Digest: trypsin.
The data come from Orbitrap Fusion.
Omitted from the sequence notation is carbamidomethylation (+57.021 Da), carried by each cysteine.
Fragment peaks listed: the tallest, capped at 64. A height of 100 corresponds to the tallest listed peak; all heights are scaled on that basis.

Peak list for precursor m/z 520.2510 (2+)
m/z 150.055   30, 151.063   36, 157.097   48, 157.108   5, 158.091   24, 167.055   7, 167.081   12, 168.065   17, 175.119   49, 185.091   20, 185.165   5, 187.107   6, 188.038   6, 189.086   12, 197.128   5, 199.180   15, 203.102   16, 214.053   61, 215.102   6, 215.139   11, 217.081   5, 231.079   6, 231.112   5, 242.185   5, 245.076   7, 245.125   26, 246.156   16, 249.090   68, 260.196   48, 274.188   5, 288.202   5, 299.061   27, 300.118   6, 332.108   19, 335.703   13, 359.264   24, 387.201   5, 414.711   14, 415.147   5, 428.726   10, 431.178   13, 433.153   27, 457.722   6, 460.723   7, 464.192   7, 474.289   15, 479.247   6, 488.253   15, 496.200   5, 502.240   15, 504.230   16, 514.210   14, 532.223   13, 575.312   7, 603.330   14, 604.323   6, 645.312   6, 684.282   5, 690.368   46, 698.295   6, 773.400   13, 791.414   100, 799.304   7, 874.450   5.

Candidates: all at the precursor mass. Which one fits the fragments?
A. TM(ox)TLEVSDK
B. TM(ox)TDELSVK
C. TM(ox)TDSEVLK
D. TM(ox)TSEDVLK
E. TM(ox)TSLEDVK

Choice D, TM(ox)TSEDVLK. b and y ions that find a matching peak: 3 for A, 3 for B, 5 for C, 7 for D and 4 for E.

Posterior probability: 99%
Assigned peaks: y(2) at 260.196, y(3) at 359.264, y(4) at 474.289, y(5) at 603.330, y(6) at 690.368, y(7) at 791.414, b(2) at 249.090, y(2)-H2O at 242.185, y(7)-H2O at 773.400, y(7)-H2O++ at 387.201, y(8)-CH4SO at 874.450, y(8)-H2O++ at 460.723, b(2)-CH4SO at 185.091, b(2)-H2O at 231.079, prec-CH4SO++ at 488.253, internal SED at 332.108, internal SEDV at 431.178, internal TSED at 433.153